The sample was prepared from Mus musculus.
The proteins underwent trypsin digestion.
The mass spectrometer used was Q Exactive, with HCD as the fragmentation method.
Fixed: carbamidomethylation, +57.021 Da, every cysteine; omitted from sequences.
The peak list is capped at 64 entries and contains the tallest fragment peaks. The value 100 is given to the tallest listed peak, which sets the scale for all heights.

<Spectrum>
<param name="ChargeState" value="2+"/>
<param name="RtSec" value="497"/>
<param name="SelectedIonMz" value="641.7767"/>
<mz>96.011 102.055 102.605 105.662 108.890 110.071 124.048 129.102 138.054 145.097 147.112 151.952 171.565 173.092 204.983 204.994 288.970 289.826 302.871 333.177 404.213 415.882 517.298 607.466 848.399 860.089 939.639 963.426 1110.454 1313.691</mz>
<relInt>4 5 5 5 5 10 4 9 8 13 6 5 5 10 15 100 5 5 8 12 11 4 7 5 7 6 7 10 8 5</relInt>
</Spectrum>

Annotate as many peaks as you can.
- 102.055: immonium E
- 129.102: y_1-H2O
- 145.097: a_2
- 147.112: y_1
- 173.092: b_2
- 333.177: y_3
- 404.213: y_4
- 517.298: y_5
- 848.399: y_8
- 963.426: y_9
- 1110.454: y_10

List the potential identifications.
* TAM(ox)DN(deam)SEIAGEK (confidence 0.95)

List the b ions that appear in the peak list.
b2.